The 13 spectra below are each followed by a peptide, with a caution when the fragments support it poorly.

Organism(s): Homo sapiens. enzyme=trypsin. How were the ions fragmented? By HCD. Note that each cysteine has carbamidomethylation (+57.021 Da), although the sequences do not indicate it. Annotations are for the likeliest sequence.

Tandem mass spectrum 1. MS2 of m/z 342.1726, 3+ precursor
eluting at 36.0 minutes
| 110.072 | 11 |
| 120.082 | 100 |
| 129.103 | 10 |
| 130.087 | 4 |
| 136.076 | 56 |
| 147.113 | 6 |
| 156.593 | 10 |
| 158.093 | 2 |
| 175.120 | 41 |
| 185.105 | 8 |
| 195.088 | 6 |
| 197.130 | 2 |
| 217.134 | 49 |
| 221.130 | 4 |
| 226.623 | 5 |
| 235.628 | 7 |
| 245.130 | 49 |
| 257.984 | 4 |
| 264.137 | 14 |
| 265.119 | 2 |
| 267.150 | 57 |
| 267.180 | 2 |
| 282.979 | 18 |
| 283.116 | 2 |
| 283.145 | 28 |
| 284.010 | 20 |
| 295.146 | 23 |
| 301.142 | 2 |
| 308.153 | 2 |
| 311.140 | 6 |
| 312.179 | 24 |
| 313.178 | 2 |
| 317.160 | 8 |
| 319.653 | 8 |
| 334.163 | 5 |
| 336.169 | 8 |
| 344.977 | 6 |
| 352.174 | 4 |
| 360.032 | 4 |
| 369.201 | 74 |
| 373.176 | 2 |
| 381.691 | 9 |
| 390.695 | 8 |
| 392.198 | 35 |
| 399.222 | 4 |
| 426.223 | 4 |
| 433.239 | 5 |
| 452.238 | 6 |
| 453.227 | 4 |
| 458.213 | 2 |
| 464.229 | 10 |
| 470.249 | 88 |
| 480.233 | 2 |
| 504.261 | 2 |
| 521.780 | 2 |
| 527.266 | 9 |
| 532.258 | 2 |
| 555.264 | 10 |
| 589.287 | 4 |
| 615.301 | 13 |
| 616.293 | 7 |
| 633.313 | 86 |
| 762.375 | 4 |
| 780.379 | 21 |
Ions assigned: y1 +R 175.120, y2 +H 312.179, y2^2+ 156.593, y3 +G 369.201, y3^2+ 185.105, y4 +T 470.249, y4^2+ 235.628, y5 +Y 633.313, y5^2+ 317.160, y6 +F 780.379, y6^2+ 390.695, y7^2+ +F 464.229, b2 +PF 245.130, b3 +F 392.198, b4 +Y 555.264, y1-NH3 158.093, y3-NH3 352.174, y4-H2O 452.238, y4-NH3 453.227, y4-H2O^2+ 226.623, y5-H2O 615.301, y5-NH3 616.293, y5-H2O^2+ 308.153, y6-H2O 762.375, y6-H2O^2+ 381.691, a2 217.134, a4 527.266, prec-H2O^3+ 336.169, GH internal 195.088, YT internal 265.119, FF-CO internal 267.150, FY-CO internal 283.145, FF internal 295.146, FY internal 311.140, FFY internal 458.213, imm H 110.072, imm F 120.082, imm Y 136.076
Suggested sequence: PFFYTGHR 99%
Formula: C50H65N13O11 | Precursor error: +3.2 ppm | Intensity explained: 87% | Measured neutral mass: 1023.496 Da

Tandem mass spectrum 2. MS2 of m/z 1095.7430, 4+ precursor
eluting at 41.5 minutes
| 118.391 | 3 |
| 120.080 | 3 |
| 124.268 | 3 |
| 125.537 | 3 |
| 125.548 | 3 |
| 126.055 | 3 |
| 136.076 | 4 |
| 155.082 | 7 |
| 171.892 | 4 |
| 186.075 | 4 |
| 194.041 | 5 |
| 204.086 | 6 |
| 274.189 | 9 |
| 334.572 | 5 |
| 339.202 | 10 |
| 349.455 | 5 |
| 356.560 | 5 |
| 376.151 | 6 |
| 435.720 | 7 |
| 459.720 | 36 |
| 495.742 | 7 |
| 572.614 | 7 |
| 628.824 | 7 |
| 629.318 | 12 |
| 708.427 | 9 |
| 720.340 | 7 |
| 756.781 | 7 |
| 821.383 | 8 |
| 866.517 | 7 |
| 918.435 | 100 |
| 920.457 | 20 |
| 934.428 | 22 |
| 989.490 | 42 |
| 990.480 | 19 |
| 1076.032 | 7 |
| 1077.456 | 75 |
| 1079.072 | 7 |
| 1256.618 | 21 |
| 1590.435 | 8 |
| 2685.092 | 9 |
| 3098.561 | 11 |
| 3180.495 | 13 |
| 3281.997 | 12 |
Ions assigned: y2 +VR 274.189, y6 720.340, y7 +T 821.383, y8 +P 918.435, y8^2+ 459.720, y9 +A 989.490, y12 +PGL 1256.618, y12^2+ 628.824, PG internal 155.082, PGLA internal 339.202, imm F 120.080, imm Y 136.076
Suggested sequence: HKEPPKELDTASSDEENEDGDFTVYECPGLAPTGEMEVR with an M+1 precursor 55%
Measured neutral mass: 4378.943 Da (M+1 peak)

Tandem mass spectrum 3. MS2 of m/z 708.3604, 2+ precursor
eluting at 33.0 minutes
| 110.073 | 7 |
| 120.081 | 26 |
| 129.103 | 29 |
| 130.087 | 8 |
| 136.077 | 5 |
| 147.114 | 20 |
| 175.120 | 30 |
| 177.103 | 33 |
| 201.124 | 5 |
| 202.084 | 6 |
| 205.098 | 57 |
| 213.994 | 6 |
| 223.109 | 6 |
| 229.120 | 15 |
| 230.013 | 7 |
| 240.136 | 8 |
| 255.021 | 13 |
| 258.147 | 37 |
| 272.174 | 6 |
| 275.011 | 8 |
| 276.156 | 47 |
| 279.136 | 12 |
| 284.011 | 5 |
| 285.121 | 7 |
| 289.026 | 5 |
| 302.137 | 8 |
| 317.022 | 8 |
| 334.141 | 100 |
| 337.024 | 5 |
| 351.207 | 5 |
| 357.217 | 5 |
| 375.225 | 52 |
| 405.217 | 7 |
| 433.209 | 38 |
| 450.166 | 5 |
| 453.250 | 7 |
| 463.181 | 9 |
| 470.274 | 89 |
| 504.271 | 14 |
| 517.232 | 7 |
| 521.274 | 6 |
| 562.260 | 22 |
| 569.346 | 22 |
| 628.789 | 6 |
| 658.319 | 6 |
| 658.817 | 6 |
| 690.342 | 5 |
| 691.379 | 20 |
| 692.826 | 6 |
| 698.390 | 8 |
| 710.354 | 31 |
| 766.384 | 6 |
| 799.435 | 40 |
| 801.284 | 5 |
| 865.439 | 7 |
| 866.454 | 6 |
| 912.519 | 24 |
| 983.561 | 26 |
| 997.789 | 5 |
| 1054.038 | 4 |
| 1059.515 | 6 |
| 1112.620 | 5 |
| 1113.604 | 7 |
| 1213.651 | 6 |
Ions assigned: y1 +R 175.120, y4 +PPT 470.274, y5 +V 569.346, y6 +E 698.390, y7 +T 799.435, y8 +L 912.519, y9 +A 983.561, y11 +TE 1213.651, b2 +NS 202.084, y4-NH3 453.250, b3-H2O 285.121, TEA internal 302.137
Suggested sequence: NSTEALTEVPPTR with an M+1 precursor 50%; alternatively N(+0.98)STEALTEVPPTR 40%
Deamidation and a 13C precursor both add about 1 Da.
Protein's organism: Homo sapiens | Measured neutral mass: 1414.706 Da (M+1 peak)

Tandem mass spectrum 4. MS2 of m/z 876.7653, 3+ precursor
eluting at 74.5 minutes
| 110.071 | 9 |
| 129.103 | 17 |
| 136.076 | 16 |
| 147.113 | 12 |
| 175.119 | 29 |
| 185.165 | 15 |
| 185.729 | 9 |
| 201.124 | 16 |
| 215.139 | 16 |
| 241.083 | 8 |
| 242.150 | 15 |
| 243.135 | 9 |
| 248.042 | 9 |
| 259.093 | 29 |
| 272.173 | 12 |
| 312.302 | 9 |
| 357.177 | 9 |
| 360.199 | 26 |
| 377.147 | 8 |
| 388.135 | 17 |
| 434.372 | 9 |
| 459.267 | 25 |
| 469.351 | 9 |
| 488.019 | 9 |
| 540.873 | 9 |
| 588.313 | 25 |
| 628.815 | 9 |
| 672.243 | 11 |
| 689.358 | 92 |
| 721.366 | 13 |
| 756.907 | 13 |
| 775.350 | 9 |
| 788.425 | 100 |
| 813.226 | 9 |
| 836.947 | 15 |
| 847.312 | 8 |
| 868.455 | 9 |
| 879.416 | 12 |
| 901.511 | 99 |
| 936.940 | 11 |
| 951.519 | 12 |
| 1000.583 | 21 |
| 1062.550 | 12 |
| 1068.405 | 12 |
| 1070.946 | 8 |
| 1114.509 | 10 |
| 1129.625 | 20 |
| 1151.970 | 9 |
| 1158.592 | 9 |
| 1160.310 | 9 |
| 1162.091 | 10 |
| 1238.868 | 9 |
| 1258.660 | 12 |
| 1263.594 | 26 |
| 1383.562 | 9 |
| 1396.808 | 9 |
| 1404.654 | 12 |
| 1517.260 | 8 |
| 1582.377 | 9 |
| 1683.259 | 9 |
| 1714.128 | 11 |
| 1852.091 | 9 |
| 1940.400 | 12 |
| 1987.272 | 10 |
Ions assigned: y1 +R 175.119, y3 +GQ 360.199, y4 +V 459.267, y5 +E 588.313, y6 +T 689.358, y7 +V 788.425, y8 +I 901.511, y9 +V 1000.583, y10 +E 1129.625, y11 +E 1258.660, b3 +GAL 242.150, b4 +N(+0.98) 357.177, VT internal 201.124, EE-H2O internal 241.083, EE internal 259.093, EEE internal 388.135
Suggested sequence: GALN(+0.98)GQGALNSQEEEEVIVTEVGQR 95%
Formula: C108H178N32O44 | Precursor error: +2.5 ppm | Intensity explained: 51% | Protein's organism: Homo sapiens | Measured neutral mass: 2627.274 Da

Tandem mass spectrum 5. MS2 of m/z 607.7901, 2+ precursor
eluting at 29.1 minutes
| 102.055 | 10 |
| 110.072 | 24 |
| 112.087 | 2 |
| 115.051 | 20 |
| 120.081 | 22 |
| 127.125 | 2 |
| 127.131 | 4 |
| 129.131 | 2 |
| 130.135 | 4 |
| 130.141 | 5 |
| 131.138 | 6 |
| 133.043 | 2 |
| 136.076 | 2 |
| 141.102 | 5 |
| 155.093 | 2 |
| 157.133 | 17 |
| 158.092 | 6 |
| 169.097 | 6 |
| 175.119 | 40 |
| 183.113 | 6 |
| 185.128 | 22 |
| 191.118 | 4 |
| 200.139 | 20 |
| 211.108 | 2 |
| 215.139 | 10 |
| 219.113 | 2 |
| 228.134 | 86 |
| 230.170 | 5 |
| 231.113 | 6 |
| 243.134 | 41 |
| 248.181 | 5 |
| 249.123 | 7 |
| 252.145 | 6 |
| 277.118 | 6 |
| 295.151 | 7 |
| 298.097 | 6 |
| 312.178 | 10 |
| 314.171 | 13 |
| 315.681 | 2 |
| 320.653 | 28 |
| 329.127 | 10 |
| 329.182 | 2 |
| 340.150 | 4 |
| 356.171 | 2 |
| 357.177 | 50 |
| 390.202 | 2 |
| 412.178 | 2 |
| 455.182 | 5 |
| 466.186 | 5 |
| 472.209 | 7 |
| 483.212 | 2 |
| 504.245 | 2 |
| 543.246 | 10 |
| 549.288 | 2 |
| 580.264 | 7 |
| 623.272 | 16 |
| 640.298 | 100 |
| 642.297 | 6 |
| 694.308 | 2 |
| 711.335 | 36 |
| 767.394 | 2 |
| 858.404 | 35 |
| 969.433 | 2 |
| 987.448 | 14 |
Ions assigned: y1 +R 175.119, y2 +H 312.178, y3 +C 472.209, y4 +A 543.246, y5 +P 640.298, y5^2+ 320.653, y6 +A 711.335, y6^2+ 356.171, y7 +F 858.404, y8 +E 987.448, b1 +(+43.01)-A 115.051, b2 +L 228.134, b3 +E 357.177, b4 +F 504.245, y1-NH3 158.092, y2-NH3 295.151, y3-NH3 455.182, y5-NH3 623.272, y6-NH3 694.308, y8-H2O 969.433, a2 200.139, a3 329.182, AP-CO internal 141.102, AP internal 169.097, FA-CO internal 191.118, LE-CO internal 215.139, FA internal 219.113, LE internal 243.134, EF-CO internal 249.123, EF internal 277.118, CH internal 298.097, PAC internal 329.127, LEF internal 390.202, PACH internal 466.186, imm E 102.055, imm H 110.072, imm R-NH3 112.087, imm F 120.081, imm C(cam) 133.043
Suggested sequence: (+43.01)-ALEFAPACHR 99%
Formula: C52H79N17O15S | Precursor error: -0.5 ppm | Intensity explained: 83% | Protein's organism: Homo sapiens | Measured neutral mass: 1213.566 Da

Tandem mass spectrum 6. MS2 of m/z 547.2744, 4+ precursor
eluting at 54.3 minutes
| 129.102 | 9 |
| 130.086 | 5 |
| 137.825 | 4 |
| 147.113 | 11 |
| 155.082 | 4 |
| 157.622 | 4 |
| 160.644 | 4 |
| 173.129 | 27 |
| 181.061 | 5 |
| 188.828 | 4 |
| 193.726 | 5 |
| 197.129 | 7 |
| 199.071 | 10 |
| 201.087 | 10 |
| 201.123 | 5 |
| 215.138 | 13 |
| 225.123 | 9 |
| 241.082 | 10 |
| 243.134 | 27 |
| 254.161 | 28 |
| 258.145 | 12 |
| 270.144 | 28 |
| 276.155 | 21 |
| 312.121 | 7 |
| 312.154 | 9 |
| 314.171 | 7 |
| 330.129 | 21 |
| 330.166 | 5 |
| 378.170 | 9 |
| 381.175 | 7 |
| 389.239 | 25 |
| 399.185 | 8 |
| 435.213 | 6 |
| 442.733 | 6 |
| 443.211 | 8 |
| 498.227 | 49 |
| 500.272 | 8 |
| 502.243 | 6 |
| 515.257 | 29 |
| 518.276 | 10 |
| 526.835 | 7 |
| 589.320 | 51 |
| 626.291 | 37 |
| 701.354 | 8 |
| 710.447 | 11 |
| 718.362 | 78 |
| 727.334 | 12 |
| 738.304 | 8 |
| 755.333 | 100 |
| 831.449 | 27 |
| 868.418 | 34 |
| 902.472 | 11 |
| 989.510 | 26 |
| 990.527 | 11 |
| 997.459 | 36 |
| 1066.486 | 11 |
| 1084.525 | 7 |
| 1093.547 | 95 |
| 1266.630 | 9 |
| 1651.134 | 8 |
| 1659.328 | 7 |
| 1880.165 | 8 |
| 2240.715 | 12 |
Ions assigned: y1 +K 147.113, y2 +E 276.155, y3 +L 389.239, y4 +E 518.276, y5 +A 589.320, y6 +E 718.362, y7 +I 831.449, y8 +A 902.472, y9 +S 989.510, b2 +RP 254.161, b4 +ED 498.227, b5 +Q 626.291, b6 +E 755.333, b6^2+ 378.170, b7 +L 868.418, b8 +E 997.459, y1-H2O 129.102, y1-NH3 130.086, y2-H2O 258.145, y4-H2O 500.272, y8-H2O^2+ 442.733, b6-NH3 738.304, b9-H2O 1066.486, a6 727.334, prec^2+ 1093.547, SL-CO internal 173.129, EA internal 201.087, SL internal 201.123, EL-CO internal 215.138, EL-H2O internal 225.123, EL internal 243.134, EAE-H2O internal 312.121, LES-H2O internal 312.154, AIE internal 314.171, EAE internal 330.129, LES internal 330.166, IEAE internal 443.211
Suggested sequence: RPEDQELESLSAIEAELEK 99%
Formula: C92H152N24O37 | Precursor error: -3.0 ppm | Intensity explained: 79% | Protein's organism: Homo sapiens | Measured neutral mass: 2185.068 Da

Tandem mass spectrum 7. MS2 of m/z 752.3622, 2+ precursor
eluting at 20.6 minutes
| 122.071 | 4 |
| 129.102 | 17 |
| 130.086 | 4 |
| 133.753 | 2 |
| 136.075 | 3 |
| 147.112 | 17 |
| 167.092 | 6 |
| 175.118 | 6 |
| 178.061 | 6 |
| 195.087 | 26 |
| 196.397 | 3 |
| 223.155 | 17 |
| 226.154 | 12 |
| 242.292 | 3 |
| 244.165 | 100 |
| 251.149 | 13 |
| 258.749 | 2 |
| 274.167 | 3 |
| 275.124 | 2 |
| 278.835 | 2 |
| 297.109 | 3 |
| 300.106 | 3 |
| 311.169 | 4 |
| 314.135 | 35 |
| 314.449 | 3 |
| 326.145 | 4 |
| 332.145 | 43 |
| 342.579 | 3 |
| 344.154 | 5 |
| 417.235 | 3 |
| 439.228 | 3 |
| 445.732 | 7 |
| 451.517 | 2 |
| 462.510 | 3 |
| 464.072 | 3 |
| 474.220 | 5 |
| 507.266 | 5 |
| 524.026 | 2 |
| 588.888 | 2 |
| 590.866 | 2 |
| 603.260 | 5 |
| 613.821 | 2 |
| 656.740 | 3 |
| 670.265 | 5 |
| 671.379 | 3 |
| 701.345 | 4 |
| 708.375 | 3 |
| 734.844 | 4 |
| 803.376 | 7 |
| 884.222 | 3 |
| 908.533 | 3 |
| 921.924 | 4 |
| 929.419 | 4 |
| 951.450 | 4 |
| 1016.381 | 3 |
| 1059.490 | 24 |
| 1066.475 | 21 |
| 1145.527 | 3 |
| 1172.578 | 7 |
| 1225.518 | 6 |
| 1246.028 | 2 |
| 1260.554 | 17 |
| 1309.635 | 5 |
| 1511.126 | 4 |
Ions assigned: y1 +K 147.112, y2 +P 244.165, y4 +DD 474.220, y5 +E 603.260, y7 +SI 803.376, y10 +GAQ 1059.490, y11 +I 1172.578, y12 +H 1309.635, b2 +GH 195.087, b3 +H 332.145, b7 701.345, b11 1145.527, b12 +D 1260.554, y1-H2O 129.102, y1-NH3 130.086, y2-H2O 226.154, b3-H2O 314.135, a2 167.092, HI-CO internal 223.155, HI internal 251.149, HH internal 275.124, GAQS internal 344.154
Suggested sequence: GHHIGAQSIEDDPK 99%
Formula: C63H98N20O23 | Precursor error: -1.0 ppm | Intensity explained: 70% | Protein's organism: Homo sapiens | Measured neutral mass: 1502.710 Da

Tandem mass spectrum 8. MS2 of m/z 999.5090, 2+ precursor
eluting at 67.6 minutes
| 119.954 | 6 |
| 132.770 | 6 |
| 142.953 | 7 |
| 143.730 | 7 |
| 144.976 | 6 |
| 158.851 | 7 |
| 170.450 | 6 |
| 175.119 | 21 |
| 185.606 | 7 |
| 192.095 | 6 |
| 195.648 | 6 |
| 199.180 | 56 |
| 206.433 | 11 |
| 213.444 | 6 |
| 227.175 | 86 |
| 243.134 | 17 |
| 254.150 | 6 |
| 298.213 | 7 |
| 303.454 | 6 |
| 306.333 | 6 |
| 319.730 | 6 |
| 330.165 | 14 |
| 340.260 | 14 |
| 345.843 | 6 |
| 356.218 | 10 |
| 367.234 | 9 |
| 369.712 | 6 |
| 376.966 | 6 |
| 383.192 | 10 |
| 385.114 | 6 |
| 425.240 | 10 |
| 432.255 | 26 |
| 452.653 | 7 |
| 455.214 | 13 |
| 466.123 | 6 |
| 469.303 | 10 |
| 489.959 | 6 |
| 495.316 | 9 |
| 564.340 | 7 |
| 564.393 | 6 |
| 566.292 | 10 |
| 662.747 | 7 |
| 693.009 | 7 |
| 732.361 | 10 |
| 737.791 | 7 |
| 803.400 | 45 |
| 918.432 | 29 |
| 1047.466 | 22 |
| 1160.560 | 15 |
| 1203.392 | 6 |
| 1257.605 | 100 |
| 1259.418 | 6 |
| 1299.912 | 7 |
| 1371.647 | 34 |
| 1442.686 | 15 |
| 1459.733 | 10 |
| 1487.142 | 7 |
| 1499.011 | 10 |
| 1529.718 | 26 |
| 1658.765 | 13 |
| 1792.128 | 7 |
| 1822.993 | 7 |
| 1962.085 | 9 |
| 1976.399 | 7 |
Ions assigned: y1 +R 175.119, y4 +SAV 432.255, y7 +GQD 732.361, y8 +A 803.400, y9 +N(+0.98) 918.432, y10 +E 1047.466, y11 +L 1160.560, y12 +P 1257.605, y13 +N 1371.647, y14 +A 1442.686, y15 +S 1529.718, y16 +E 1658.765, b2 +IL 227.175, b3 +I 340.260, b4 +E 469.303, a2 199.180, IE internal 243.134, IES internal 330.165, LIE internal 356.218, PLEN(+0.98) internal 455.214
Suggested sequence: ILIESANPLEN(+0.98)AGQDSAVR 99%
Formula: C84H140N24O32 | Precursor error: -1.6 ppm | Intensity explained: 65% | Protein's organism: Homo sapiens | Measured neutral mass: 1997.003 Da

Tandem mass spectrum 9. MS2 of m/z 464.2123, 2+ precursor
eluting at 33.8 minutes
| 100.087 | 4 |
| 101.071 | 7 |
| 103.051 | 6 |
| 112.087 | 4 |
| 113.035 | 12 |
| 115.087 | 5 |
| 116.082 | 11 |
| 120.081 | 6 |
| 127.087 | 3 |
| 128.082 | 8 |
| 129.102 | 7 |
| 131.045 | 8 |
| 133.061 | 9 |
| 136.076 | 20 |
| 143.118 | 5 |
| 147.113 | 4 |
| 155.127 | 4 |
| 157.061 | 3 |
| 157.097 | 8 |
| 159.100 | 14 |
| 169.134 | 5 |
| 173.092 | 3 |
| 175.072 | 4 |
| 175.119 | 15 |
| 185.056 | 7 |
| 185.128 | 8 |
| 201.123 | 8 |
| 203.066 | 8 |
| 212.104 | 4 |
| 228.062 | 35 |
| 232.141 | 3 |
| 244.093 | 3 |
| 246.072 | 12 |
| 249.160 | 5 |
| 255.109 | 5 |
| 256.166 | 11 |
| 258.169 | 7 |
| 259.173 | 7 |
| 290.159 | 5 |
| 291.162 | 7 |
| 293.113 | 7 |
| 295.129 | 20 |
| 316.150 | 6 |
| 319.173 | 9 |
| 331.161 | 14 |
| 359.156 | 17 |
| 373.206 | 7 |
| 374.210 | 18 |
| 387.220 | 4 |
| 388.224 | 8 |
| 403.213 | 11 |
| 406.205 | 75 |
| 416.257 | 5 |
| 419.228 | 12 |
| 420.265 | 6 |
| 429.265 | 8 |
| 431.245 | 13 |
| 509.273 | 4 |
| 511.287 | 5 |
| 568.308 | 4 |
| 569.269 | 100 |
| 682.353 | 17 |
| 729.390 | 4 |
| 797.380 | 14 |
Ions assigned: y1 +R 175.119, y2 +G 232.141, y3 +S 319.173, y4 +S 406.205, y5 +Y 569.269, y6 +L 682.353, y7 +D 797.380, b1 +(+43.01)-S 131.045, b2 +D 246.072, b3 +L 359.156, b2-H2O 228.062, a1 103.051, a3 331.161, SS-H2O internal 157.061, SS internal 175.072, imm R-NH3 112.087, imm Y 136.076
Suggested sequence: (+43.01)-SDLYSSGR 99%
Formula: C37H58N12O16 | Precursor error: +0.7 ppm | Intensity explained: 51% | Protein's organism: Homo sapiens | Measured neutral mass: 926.410 Da

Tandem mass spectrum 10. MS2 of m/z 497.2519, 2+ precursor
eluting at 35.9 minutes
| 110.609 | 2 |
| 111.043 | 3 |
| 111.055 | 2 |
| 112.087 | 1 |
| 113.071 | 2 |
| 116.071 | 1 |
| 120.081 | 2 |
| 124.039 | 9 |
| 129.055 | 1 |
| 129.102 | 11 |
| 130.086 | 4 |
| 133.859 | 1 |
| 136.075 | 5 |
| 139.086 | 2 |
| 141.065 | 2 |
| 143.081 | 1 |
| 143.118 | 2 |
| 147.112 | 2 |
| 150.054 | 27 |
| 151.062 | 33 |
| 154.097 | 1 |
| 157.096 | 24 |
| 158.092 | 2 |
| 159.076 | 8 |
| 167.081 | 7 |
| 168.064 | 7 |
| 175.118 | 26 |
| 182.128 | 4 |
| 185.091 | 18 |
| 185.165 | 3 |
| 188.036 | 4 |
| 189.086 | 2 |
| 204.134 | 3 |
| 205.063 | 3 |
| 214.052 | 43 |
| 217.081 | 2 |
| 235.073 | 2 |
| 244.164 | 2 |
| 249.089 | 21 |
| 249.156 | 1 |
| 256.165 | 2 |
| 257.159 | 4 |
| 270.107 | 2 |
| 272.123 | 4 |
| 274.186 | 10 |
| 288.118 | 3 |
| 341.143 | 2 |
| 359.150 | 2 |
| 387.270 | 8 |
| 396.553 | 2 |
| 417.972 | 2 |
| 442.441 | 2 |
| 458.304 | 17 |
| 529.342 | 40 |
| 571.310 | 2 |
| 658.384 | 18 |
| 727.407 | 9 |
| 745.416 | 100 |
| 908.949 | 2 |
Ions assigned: y1 +R 175.118, y2 +V 274.186, y3 +L 387.270, y4 +A 458.304, y5 +A 529.342, y6 +E 658.384, y7 +S 745.416, b2 +TM(+15.99) 249.089, y1-NH3 158.092, y2-NH3 257.159, y7-H2O 727.407, b2-CH4SO 185.091, b3-CH4SO 272.123, AA internal 143.081, SE-CO internal 189.086, SE internal 217.081, M(+15.99)S internal 235.073, AAL internal 256.165, SEA-H2O internal 270.107, SEA internal 288.118, imm R-NH3 112.087
Suggested sequence: TM(+15.99)SEAALVR 99%
Formula: C40H72N12O15S | Precursor error: -6.9 ppm | Intensity explained: 55% | Protein's organism: Homo sapiens | Measured neutral mass: 992.489 Da

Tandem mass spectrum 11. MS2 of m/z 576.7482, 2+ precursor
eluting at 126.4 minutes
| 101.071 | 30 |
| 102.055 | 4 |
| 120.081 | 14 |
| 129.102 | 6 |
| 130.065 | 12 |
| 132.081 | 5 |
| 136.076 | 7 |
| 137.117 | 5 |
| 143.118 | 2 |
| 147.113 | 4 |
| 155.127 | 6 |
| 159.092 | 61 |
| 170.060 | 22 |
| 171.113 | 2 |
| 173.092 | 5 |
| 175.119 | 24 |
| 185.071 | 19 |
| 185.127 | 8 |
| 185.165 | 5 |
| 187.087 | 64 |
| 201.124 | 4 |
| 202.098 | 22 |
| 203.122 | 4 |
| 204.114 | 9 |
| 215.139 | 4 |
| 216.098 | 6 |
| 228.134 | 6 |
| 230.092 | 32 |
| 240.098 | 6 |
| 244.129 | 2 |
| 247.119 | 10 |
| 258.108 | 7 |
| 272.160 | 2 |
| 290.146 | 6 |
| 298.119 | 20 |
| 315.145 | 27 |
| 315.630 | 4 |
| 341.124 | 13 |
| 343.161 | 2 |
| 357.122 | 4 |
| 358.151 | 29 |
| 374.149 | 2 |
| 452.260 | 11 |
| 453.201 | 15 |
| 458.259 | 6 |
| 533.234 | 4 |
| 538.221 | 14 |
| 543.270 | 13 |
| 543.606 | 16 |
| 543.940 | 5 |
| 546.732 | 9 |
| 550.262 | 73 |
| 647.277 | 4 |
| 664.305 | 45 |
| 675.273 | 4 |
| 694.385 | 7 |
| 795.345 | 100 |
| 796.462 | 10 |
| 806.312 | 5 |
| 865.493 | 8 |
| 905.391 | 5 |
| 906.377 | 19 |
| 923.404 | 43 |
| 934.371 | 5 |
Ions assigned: y1 +R 175.119, y2 +D 290.146, y4 +PY 550.262, y5 +N 664.305, y6 +M 795.345, y7 +Q 923.404, b1 +(+43.01)-W 230.092, b2 +Q 358.151, y4-NH3 533.234, y5-NH3 647.277, y7-H2O 905.391, y7-NH3 906.377, b2-NH3 341.124, a1 202.098, QMN internal 374.149, imm Q 101.071, imm Y 136.076, imm W 159.092
Suggested sequence: (+43.01)-WQMNPYDR 99%
Formula: C50H69N15O15S | Precursor error: +0.0 ppm | Intensity explained: 55% | Protein's organism: Homo sapiens | Measured neutral mass: 1151.482 Da

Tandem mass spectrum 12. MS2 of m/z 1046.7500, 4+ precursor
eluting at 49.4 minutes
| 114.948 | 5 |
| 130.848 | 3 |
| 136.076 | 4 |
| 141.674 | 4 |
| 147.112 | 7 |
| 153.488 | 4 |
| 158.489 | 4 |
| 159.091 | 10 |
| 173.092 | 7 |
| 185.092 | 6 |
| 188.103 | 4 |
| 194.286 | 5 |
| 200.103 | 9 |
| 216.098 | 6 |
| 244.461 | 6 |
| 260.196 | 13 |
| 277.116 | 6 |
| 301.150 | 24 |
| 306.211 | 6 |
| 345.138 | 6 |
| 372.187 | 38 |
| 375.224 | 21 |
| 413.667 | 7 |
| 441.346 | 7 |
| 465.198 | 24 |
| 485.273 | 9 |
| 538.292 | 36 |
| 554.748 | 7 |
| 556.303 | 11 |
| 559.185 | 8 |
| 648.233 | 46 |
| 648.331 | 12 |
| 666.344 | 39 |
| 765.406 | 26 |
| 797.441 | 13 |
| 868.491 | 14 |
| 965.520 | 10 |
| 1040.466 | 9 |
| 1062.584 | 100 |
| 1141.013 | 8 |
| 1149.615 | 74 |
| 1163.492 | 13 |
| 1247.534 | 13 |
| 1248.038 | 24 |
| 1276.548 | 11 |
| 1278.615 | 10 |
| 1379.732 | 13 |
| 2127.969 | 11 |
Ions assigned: y1 +K 147.112, y2 +L 260.196, y3 +D 375.224, y4 +Y 538.292, y5 +Q 666.344, y6 +V 765.406, y8 +SL 965.520, y9 +P 1062.584, y10 +S 1149.615, b2 +TA 173.092, b3 +Q 301.150, b4 +A 372.187, b5 +L 485.273, b6 +A 556.303, b8 +QL 797.441, b9 +A 868.491, y5-H2O 648.331, SP internal 185.092, SQ-CO internal 188.103, AQ internal 200.103, SQ internal 216.098, imm Y 136.076, imm W 159.091
Suggested sequence: TAQALAQLAAQHSQSGSTTTSSWDMGSTTQSPSLVQYDLK with an M+1 precursor 60%; alternatively TAQALAQLAAQHSQ(+0.98)SGSTTTSSWDMGSTTQSPSLVQYDLK 10%; alternatively TAQALAQLAAQ(+0.98)HSQSGSTTTSSWDMGSTTQSPSLVQYDLK 10%; alternatively TAQALAQLAAQHSQSGSTTTSSWDMGSTTQ(+0.98)SPSLVQYDLK 5%
Protein's organism: Homo sapiens | Measured neutral mass: 4182.971 Da (M+1 peak)

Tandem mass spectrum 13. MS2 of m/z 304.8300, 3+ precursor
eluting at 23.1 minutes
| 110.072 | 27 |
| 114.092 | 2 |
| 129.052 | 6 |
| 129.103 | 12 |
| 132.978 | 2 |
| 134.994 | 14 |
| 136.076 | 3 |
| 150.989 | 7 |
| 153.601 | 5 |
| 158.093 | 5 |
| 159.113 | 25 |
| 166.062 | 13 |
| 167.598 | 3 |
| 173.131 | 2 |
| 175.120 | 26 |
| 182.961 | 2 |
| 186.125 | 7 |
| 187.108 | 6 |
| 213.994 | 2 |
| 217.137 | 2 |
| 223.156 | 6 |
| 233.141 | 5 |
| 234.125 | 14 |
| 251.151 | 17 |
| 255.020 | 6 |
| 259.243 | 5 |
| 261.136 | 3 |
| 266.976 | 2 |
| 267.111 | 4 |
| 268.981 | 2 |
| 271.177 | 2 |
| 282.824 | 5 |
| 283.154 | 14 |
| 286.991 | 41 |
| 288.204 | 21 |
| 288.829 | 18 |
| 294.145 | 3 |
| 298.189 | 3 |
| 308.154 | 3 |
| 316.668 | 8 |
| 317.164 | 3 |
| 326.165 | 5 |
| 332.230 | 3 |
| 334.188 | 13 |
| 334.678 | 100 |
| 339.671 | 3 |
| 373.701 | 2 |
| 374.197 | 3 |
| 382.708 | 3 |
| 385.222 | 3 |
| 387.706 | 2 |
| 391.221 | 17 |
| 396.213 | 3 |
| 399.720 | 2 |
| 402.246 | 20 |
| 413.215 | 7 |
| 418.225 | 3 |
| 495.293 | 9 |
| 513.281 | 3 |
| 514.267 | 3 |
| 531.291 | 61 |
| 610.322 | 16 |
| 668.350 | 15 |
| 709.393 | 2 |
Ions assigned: y1 +R 175.120, y2 +L 288.204, y3 +N 402.246, y4 +E 531.291, y5 +H 668.350, y5^2+ 334.678, y6^2+ +I 391.221, y1-NH3 158.093, y2-NH3 271.177, y3-NH3 385.222, y4-H2O 513.281, y4-NH3 514.267, y5-NH3^2+ 326.165, y6-NH3^2+ 382.708, a2 217.137, IH-CO internal 223.156, IH internal 251.151, HE internal 267.111, imm H 110.072
Suggested sequence: MIHENLR 99%
Formula: C38H65N13O11S | Precursor error: +3.8 ppm | Intensity explained: 52% | Protein's organism: Homo sapiens | Measured neutral mass: 911.468 Da